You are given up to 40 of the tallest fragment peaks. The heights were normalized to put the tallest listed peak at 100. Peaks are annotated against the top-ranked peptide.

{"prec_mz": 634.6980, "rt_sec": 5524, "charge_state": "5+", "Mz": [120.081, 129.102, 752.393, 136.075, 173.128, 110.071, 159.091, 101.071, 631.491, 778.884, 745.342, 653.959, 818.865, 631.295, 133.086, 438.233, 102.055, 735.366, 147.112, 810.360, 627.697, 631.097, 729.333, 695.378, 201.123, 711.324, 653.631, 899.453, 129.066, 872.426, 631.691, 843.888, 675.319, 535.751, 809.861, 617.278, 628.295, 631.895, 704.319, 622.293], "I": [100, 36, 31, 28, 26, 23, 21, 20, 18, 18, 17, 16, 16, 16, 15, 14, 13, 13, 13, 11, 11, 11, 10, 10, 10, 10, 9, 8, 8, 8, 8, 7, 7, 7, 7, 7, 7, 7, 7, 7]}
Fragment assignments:
| m/z | ion |
|---|---|
| 147.112 | y1 |
| 535.751 | y9²⁺ |
| 711.324 | y12²⁺ |
| 129.102 | y1-H2O |
| 752.393 | y6-H2O |
| 101.071 | a1 |
| 631.097 | p-H2O⁵⁺ |
| 631.295 | p-NH3⁵⁺ |
| 173.128 | internal SI-CO |
| 201.123 | internal SI |
| 102.055 | imm(E) |
| 110.071 | imm(H) |
| 120.081 | imm(F) |
| 136.075 | imm(Y) |
| 631.491 | p-NH3⁵⁺+i |
| 631.691 | p-NH3⁵⁺+2i |
| 631.895 | p-NH3⁵⁺+3i |
Assignment: QQTESKGSFSIQYTYHVDANDHDQSRK (toss-up, 60%)
Measured neutral mass: 3168.454 Da

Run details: Sample source (organism): Homo sapiens. Conditions of this sample: material: ejaculated spermatozoa. Protein cleavage by trypsin. These are HCD spectra.